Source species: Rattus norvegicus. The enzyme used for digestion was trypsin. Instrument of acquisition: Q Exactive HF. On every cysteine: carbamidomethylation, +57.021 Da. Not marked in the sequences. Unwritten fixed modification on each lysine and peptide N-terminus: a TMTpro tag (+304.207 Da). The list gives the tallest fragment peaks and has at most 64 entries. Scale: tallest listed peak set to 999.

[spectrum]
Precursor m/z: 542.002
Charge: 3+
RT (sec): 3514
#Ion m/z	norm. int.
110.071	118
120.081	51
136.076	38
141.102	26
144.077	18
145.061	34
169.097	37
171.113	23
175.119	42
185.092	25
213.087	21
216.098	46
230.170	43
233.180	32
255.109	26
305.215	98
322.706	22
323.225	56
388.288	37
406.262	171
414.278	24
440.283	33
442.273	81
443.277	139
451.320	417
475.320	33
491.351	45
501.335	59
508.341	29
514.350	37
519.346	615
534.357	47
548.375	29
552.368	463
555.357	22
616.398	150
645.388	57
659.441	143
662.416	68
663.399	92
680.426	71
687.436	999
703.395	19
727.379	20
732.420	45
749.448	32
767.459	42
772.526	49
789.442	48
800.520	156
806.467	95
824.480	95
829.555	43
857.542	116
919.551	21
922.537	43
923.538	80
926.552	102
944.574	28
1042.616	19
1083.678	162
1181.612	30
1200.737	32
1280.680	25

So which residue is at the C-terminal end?
Lysine (K)

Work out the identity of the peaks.
451.32 = y1 +K, 552.37 = y2 +T, 680.43 = y3 +Q, 767.46 = y4 +S, 824.48 = y5 +G, 406.26 = b1 +T, 519.35 = b2 +L, 616.40 = b3 +P, 687.44 = b4 +A, 800.52 = b5 +L, 857.54 = b6 +G, 944.57 = b7 +S, 534.36 = y2-H2O, 662.42 = y3-H2O, 663.40 = y3-NH3, 749.45 = y4-H2O, 806.47 = y5-H2O, 919.55 = y6-H2O, 1200.74 = y9-H2O, 501.34 = b2-H2O, 491.35 = a2, 659.44 = a4, 772.53 = a5, 141.10 = int PA-CO, 145.06 = int GS, 169.10 = int PA, 171.11 = int LG, 216.10 = int SQ, 305.22 = tag ion

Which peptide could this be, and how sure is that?
- TLPALGSQTK | 0.99

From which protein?
Dual specificity protein phosphatase 12 (Dusp12, Q9JIM4), residues 328 to 337.